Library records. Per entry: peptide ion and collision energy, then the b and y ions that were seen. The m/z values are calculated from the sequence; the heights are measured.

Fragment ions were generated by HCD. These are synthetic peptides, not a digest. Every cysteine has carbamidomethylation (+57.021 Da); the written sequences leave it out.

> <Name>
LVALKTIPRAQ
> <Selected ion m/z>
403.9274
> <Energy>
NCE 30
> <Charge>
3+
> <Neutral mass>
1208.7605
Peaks
- 213.16;30% "b2"
- 284.20;14% "b3"
- 407.25;48% "y7^2+"
- 463.79;16% "y8^2+"
- 471.27;6% "y4"
- 499.31;48% "y9^2+"
- 532.35;3% "b10^2+"
- 548.85;39% "y10^2+"
- 584.35;100% "y5"
- 685.40;99% "y6"
- 813.49;57% "y7"
- 926.58;8% "y8"
END

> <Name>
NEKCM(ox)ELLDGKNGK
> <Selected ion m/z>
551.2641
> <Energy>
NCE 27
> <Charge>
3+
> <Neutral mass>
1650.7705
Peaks
- 147.11;6% "y1"
- 204.13;4% "y2"
- 252.15;11% "y5^2+"
- 309.66;10% "y6^2+"
- 318.18;8% "y3"
- 340.13;2% "b5^2+"
- 366.21;20% "y7^2+"
- 372.19;7% "b3"
- 404.65;14% "b6^2+"
- 422.75;11% "y8^2+"
- 446.27;2% "y4"
- 461.19;10% "b7^2+"
- 487.27;4% "y9^2+"
- 503.29;31% "y5"
- 560.79;4% "y10^2+"
- 618.32;100% "y6"
- 640.80;38% "y11^2+"
- 679.25;3% "b5"
- 731.40;91% "y7"
- 753.34;3% "b13^2+"
- 769.37;10% "y13^2+"
- 808.30;28% "b6"
- 844.49;12% "y8"
- 921.38;18% "b7"
END

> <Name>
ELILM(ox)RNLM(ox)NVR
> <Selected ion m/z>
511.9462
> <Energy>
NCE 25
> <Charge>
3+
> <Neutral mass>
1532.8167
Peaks
- 175.12;1% "y1"
- 243.13;12% "b2"
- 324.68;3% "y5^2+"
- 356.22;2% "b3"
- 388.23;4% "y3"
- 459.75;19% "y7^2+"
- 533.27;56% "y8^2+"
- 535.27;8% "y4"
- 589.81;100% "y9^2+"
- 646.35;53% "y10^2+"
- 648.35;2% "y5"
- 702.89;2% "y11^2+"
END

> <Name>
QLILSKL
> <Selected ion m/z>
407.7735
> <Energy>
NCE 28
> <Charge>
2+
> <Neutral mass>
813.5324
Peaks
- 132.10;50% "y1"
- 242.15;21% "b2"
- 260.20;45% "y2"
- 287.20;15% "y5^2+"
- 342.23;28% "b6^2+"
- 347.23;83% "y3"
- 355.23;8% "b3"
- 460.31;100% "y4"
- 573.40;57% "y5"
- 686.48;7% "y6"
END

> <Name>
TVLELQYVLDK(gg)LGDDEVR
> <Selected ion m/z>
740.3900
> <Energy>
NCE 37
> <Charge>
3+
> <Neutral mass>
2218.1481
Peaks
- 175.12;24% "y1"
- 201.12;100% "b2"
- 274.19;37% "y2"
- 314.21;17% "b3"
- 403.23;33% "y3"
- 443.25;13% "b4"
- 518.26;41% "y4"
- 523.27;5% "y8^2+"
- 556.33;4% "b5"
- 580.78;3% "y9^2+"
- 633.28;12% "y5"
- 637.32;5% "y10^2+"
- 684.39;2% "b6"
- 690.31;86% "y6"
- 768.39;2% "y12^2+"
- 803.39;46% "y7"
- 847.46;2% "b7"
- 1045.53;33% "y8"
- 1160.55;33% "y9"
- 1273.64;44% "y10"
- 1372.71;23% "y11"
- 1535.77;17% "y12"
- 1663.83;2% "y13"
END

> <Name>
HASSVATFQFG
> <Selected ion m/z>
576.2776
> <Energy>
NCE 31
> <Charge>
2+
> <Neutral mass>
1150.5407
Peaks
- 209.10;17% "b2"
- 223.11;100% "y2"
- 277.14;7% "b6^2+"
- 296.14;6% "b3"
- 327.66;16% "b7^2+"
- 351.17;9% "y3"
- 383.17;6% "b4"
- 401.20;8% "b8^2+"
- 465.23;4% "b9^2+"
- 482.24;24% "b5"
- 498.23;2% "y4"
- 538.76;9% "b10^2+"
- 553.27;51% "b6"
- 654.32;77% "b7"
- 801.39;29% "b8"
- 929.45;65% "b9"
END

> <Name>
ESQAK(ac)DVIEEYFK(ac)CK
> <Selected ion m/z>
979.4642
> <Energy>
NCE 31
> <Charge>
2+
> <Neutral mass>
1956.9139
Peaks
- 307.14;46% "y2"
- 345.14;15% "b3"
- 416.18;14% "b4"
- 457.23;6% "b8^2+"
- 477.25;54% "y3"
- 586.28;18% "b5"
- 624.32;54% "y4"
- 787.38;42% "y5"
- 916.42;45% "y6"
- 1045.47;74% "y7"
- 1158.55;100% "y8"
- 1257.62;43% "y9"
- 1372.65;65% "y10"
- 1542.75;34% "y11"
- 1613.79;21% "y12"
END

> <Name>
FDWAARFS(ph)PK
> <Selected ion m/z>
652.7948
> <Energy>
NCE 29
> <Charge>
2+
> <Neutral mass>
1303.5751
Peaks
- 147.11;12% "y1"
- 244.17;100% "y2"
- 263.10;33% "b2"
- 411.16;10% "y3"
- 428.71;6% "y7^2+"
- 449.18;21% "b3"
- 520.22;12% "b4"
- 521.75;78% "y8^2+"
- 579.26;24% "y9^2+"
- 714.33;9% "y5"
- 747.36;27% "b6"
- 785.37;30% "y6"
- 856.41;35% "y7"
- 894.43;15% "b7"
- 1042.49;17% "y8"
- 1157.51;7% "y9"
END

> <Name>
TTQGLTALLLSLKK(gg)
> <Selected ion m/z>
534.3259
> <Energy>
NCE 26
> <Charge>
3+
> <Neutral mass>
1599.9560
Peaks
- 203.10;27% "b2"
- 261.16;10% "y1"
- 295.19;3% "y4^2+"
- 351.73;21% "y5^2+"
- 388.18;3% "b4"
- 389.25;11% "y2"
- 408.27;6% "y6^2+"
- 464.81;3% "y7^2+"
- 501.27;4% "b5"
- 502.33;23% "y3"
- 550.86;5% "y9^2+"
- 589.37;100% "y4"
- 602.31;5% "b6"
- 607.40;3% "y10^2+"
- 635.91;10% "y11^2+"
- 673.35;22% "b7"
- 699.94;37% "y12^2+"
- 702.45;83% "y5"
- 786.44;33% "b8"
- 815.53;34% "y6"
- 899.52;20% "b9"
- 928.62;7% "y7"
- 999.66;4% "y8"
- 1012.60;2% "b10"
- 1100.70;4% "y9"
END

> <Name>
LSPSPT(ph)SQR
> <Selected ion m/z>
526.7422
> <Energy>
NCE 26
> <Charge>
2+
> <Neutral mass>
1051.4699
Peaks
- 175.12;1% "y1"
- 201.12;8% "b2"
- 334.64;5% "y5^2+"
- 378.16;1% "y6^2+"
- 390.21;2% "y3"
- 426.68;100% "y7^2+"
- 470.20;9% "y8^2+"
- 668.28;9% "y5"
- 755.31;3% "y6"
- 852.36;17% "y7"
- 939.39;1% "y8"
END

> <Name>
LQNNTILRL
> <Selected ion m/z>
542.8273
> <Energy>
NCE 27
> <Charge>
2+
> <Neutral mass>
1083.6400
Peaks
- 132.10;14% "y1"
- 242.15;45% "b2"
- 288.20;12% "y2"
- 356.19;5% "b3"
- 401.29;15% "y3"
- 422.26;3% "y7^2+"
- 470.24;3% "b4"
- 477.28;20% "b8^2+"
- 486.29;12% "y8^2+"
- 514.37;11% "y4"
- 571.28;2% "b5"
- 615.42;14% "y5"
- 684.37;2% "b6"
- 729.46;16% "y6"
- 843.50;100% "y7"
- 971.56;6% "y8"
END

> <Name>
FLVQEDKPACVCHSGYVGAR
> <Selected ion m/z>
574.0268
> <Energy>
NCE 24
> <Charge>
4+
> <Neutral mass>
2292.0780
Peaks
- 261.16;27% "b2"
- 360.23;3% "b3"
- 423.71;1% "y8^2+"
- 478.55;2% "y13^3+"
- 521.25;1% "y14^3+"
- 559.59;3% "y15^3+"
- 602.61;9% "y16^3+"
- 622.33;2% "y6"
- 633.28;2% "y11^2+"
- 645.29;30% "y17^3+"
- 678.32;100% "y18^3+"
- 709.36;3% "y7"
- 716.01;13% "y19^3+"
- 717.32;9% "y13^2+"
- 781.37;2% "y14^2+"
- 838.89;2% "y15^2+"
- 903.41;4% "y16^2+"
END

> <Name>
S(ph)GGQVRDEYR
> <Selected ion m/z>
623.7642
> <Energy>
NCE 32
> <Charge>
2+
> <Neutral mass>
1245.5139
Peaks
- 175.12;29% "y1"
- 338.18;31% "y2"
- 369.68;2% "y5^2+"
- 419.21;6% "y6^2+"
- 467.22;34% "y3"
- 483.24;6% "y7^2+"
- 511.75;12% "y8^2+"
- 540.27;100% "y9^2+"
- 582.25;11% "y4"
- 780.30;5% "b7"
- 909.35;4% "b8"
- 1072.41;5% "b9"
END

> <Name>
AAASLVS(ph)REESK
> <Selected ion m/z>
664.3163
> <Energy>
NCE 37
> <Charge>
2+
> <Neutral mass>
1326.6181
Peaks
- 143.08;100% "b2"
- 147.11;36% "y1"
- 214.12;38% "b3"
- 234.14;62% "y2"
- 301.15;24% "b4"
- 648.33;10% "y5"
END